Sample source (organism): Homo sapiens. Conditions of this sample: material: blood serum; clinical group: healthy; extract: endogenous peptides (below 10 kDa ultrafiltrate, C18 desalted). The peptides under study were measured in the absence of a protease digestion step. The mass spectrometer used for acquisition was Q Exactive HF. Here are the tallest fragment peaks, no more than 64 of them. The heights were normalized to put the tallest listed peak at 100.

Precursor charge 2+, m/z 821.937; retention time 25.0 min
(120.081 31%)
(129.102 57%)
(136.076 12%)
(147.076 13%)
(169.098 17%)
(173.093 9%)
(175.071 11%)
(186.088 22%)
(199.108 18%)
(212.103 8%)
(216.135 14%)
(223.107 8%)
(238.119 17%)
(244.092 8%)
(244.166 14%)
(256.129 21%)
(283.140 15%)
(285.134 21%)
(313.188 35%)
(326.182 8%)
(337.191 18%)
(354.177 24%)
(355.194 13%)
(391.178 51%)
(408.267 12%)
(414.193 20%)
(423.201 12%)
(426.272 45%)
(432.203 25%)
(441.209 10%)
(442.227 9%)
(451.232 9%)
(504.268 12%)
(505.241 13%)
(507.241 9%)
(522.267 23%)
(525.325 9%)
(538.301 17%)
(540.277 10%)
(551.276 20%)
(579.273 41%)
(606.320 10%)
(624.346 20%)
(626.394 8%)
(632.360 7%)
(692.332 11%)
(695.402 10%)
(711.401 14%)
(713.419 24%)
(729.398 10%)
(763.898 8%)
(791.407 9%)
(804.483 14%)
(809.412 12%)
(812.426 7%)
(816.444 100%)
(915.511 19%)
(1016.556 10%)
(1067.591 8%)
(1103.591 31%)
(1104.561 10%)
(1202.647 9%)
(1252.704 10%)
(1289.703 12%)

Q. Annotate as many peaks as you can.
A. {"y4": 391.178, "y5 +L": 504.268, "y6 +K": 632.360, "y8 +PS": 816.444, "y9 +V": 915.511, "y10 +T": 1016.556, "y11 +S": 1103.591, "y12 +V": 1202.647, "y13 +S": 1289.703, "y15^2+ +PA": 729.398, "b2 +AN": 186.088, "b3 +P": 283.140, "b4 +A": 354.177, "b5 +S": 441.209, "b6 +V": 540.277, "b13": 1252.704, "y2-H2O": 175.071, "b5-H2O": 423.201, "b6-H2O": 522.267, "b9-H2O": 809.412, "a4": 326.182, "internal-PAS-H2O": 238.119, "internal-PAS": 256.129, "internal-PSK": 313.188, "internal-PASV": 355.194, "internal-PSKL": 426.272, "internal-PASVS": 442.227}

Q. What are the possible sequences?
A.
* ANPASVSTVPSKLPTSS (confident)